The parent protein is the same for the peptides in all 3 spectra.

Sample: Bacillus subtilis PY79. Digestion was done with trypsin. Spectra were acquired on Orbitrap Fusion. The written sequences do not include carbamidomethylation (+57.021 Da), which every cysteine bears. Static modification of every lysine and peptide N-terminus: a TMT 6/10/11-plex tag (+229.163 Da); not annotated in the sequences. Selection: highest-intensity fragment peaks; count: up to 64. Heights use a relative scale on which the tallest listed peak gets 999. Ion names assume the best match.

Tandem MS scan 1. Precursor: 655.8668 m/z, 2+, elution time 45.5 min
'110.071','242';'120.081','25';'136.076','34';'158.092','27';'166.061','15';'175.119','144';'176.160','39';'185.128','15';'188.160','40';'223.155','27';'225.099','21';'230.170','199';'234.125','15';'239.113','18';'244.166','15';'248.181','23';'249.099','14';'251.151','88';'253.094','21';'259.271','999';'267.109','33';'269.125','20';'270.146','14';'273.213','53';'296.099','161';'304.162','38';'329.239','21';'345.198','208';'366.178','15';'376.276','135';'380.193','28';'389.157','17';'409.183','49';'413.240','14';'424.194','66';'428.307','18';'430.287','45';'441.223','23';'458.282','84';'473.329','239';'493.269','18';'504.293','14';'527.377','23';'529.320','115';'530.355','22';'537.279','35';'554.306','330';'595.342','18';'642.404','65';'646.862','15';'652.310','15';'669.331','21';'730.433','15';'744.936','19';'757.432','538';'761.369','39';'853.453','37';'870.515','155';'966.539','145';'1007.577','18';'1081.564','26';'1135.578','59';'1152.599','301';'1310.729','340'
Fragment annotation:
175.12 → y1
304.16 → y2
441.22 → y3
554.31 → y4
669.33 → y5
853.45 → y7
966.54 → y8
345.20 → b1
458.28 → b2
529.32 → b3
642.40 → b4
757.43 → b5
870.52 → b6
1007.58 → b7
504.29 → b7^2
158.09 → y1-17
424.19 → y3-17
537.28 → y4-17
652.31 → y5-17
430.29 → a2
646.86 → p-18^2
1310.73 → p
185.13 → int. IA
223.16 → int. LH-28
239.11 → int. HE-28
249.10 → int. HE-18
251.15 → int. LH
267.11 → int. HE
366.18 → int. DLH
380.19 → int. LHE
413.24 → int. IALD
110.07 → immonium H
230.17 → intact tag
Ranking:
  DIALDLHER (confidence 99%)

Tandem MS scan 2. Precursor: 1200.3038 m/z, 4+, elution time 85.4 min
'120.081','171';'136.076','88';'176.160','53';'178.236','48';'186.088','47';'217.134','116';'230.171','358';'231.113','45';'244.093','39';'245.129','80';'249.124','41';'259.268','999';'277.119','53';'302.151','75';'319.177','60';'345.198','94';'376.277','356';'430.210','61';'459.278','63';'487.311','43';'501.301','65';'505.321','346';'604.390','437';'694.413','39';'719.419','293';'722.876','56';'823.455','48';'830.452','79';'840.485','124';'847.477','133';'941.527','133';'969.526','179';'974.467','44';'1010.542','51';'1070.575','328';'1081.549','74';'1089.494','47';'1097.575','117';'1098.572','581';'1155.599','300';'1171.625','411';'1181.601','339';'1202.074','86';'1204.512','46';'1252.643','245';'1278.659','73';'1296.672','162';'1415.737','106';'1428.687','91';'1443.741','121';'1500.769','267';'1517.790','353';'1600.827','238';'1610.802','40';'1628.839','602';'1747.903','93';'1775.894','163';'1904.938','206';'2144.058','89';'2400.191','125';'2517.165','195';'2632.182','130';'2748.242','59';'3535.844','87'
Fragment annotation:
376.28 → y1
505.32 → y2
604.39 → y3
719.42 → y4
847.48 → y5
1010.54 → y6
1097.58 → y7
1428.69 → y10
2144.06 → y16
2517.17 → y19
2632.18 → y20
345.20 → b1
501.30 → b2
840.49 → b5
969.53 → b6
1098.57 → b7
1296.67 → b9
1443.74 → b10
1500.77 → b11
1775.89 → b13
1904.94 → b14
487.31 → y2-18
830.45 → y5-17
694.41 → b4-17
823.46 → b5-17
1081.55 → b7-17
1181.60 → b8-18
1278.66 → b9-18
1610.80 → b12-18
941.53 → a6
1070.58 → a7
1415.74 → a10
1747.90 → a13
186.09 → int. GQ
217.13 → int. PF-28
244.09 → int. QD
245.13 → int. PF
249.12 → int. FE-28
277.12 → int. FE
302.15 → int. PFG
430.21 → int. PFGQ
120.08 → immonium F
136.08 → immonium Y
230.17 → intact tag
Ranking:
  DRPIEEETPFGQFEFDDDEEIRAPYDSEDSYQDVEK (confidence 99%)

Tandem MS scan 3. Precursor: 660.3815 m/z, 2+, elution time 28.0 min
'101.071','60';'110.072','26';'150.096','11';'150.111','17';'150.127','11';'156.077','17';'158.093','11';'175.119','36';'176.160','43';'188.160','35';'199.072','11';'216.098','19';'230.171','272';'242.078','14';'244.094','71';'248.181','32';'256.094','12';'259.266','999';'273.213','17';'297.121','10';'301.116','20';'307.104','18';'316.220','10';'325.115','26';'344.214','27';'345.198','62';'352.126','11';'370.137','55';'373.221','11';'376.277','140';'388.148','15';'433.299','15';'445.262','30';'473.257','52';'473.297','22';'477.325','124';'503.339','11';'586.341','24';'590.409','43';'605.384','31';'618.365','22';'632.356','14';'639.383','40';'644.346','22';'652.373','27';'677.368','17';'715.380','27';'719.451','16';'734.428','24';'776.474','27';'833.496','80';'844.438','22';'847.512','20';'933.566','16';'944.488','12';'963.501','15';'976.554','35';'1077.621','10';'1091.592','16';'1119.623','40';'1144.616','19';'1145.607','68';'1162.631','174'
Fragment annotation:
376.28 → y1
477.33 → y2
605.38 → y3
734.43 → y4
847.51 → y5
976.55 → y6
344.21 → b1
473.26 → b2
586.34 → b3
715.38 → b4
944.49 → b6
316.22 → a1
445.26 → a2
101.07 → immonium Q
230.17 → intact tag
Ranking:
  NELEQTK (confidence 99%)

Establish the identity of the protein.
Uncharacterized protein YteA (yteA, P42408).

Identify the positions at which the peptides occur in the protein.
NELEQTK (12-18), DIALDLHER (65-73), DRPIEEETPFGQFEFDDDEEIRAPYDSEDSYQDVEK (127-162).

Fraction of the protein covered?
Covered: 52 of 239 residues = 22%.